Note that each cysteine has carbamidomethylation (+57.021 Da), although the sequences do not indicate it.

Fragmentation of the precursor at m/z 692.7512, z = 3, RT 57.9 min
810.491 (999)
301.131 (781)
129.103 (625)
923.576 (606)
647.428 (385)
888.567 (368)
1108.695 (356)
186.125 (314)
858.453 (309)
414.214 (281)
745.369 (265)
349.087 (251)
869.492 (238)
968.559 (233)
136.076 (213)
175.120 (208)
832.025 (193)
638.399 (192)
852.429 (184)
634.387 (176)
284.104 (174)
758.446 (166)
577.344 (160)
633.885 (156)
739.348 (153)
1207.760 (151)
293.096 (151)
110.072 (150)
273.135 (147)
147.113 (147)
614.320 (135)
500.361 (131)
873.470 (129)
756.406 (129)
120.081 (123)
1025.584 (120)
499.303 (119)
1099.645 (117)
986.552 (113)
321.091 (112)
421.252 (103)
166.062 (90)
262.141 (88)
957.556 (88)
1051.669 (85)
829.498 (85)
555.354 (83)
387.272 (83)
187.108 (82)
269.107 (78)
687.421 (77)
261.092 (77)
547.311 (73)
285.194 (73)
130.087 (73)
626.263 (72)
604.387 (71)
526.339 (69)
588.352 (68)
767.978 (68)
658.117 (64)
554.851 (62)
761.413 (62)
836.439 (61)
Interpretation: YHLKDVIVGKIYFLLVR
Est. probability: 99%
Mods: none; Molecular formula: C102H162N24O22; Theoretical neutral mass: 2075.2296 Da; Mass error: +1.1 ppm; Share of listed intensity explained: 63%; Bonds covered: 14 of 16; Measured neutral mass: 2075.232 Da; Order taken from the database: D5-V6, L15-V16
Peak assignments: 110.072 immonium H | 120.081 immonium F | 136.076 immonium Y | 175.120 y1 | 186.125 internal-GK | 273.135 a2 | 285.194 internal-VGK | 301.131 b2 | 387.272 y3 | 414.214 b3 | 500.361 y4 | 526.339 y8(2+) | 554.851 y9(2+) | 555.354 y9(2+) M+1 | 577.344 b10(2+) | 604.387 y10(2+) | 633.885 b11(2+) | 634.387 b11(2+) M+1 | 638.399 y16(3+) | 647.428 y5 | 756.406 b6 | 767.978 y13(2+) | 810.491 y6 | 832.025 y14(2+) | 869.492 b7 | 888.567 y15(2+) | 923.576 y7 | 968.559 b8 | 1025.584 b9 | 1051.669 y8 | 1108.695 y9 | 1207.760 y10

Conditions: Organism of origin: Homo sapiens. Proteolysis: trypsin. Fragment ions were generated by HCD.